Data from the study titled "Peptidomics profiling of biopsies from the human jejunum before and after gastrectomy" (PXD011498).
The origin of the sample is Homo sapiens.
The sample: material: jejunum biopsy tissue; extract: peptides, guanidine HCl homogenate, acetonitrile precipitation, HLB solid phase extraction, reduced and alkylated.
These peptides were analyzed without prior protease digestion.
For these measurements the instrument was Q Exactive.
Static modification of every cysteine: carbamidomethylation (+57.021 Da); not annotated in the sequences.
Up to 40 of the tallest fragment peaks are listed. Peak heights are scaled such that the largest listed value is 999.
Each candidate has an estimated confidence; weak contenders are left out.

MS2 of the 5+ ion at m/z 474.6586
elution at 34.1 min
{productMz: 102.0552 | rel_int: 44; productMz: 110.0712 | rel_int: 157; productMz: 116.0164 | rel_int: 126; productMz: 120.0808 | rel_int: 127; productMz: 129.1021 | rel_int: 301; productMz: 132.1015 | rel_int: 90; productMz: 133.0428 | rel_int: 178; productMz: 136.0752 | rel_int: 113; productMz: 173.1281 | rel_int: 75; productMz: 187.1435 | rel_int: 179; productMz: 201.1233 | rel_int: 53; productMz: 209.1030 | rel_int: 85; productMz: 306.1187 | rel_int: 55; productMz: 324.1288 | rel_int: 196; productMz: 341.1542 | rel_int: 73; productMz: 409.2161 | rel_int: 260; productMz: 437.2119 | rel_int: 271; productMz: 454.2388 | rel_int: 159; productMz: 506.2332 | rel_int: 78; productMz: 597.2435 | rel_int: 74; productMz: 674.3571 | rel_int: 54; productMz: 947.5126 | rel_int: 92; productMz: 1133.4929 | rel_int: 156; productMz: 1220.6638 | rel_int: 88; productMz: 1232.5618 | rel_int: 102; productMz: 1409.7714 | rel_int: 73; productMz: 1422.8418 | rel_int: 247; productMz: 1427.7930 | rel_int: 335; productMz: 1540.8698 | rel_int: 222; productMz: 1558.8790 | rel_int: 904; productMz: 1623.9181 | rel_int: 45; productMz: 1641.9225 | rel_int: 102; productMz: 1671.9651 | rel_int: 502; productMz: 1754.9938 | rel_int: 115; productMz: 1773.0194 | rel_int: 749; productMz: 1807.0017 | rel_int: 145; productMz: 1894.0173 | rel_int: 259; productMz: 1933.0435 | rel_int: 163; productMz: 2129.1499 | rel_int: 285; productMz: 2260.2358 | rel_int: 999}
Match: HADICTLSEKERQIKKQTAL
Estimated probability: 0.90
Monoisotopic mass: 2368.2533 Da | Mass error: +1.4 ppm | Explained intensity: 50% | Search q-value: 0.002 | Protein: Albumin (ALB, P02768) | Taxon: Homo sapiens
Peak identities: 102.0552: E immonium, 110.0712: H immonium, 132.1015: y(1)+, 133.0428: C(cam) immonium, 173.1281: LS-CO internal, 201.1233: LS internal, 209.1030: b(2)+, 306.1187: b(3)-H2O+, 324.1288: b(3)+, 409.2161: a(4)+, 437.2119: b(4)+, 597.2435: b(5)+, 1540.8698: y(13)-H2O+, 1558.8790: y(13)+, 1671.9651: y(14)+, 1754.9938: y(15)-H2O+, 1773.0194: y(15)+, 1933.0435: y(16)+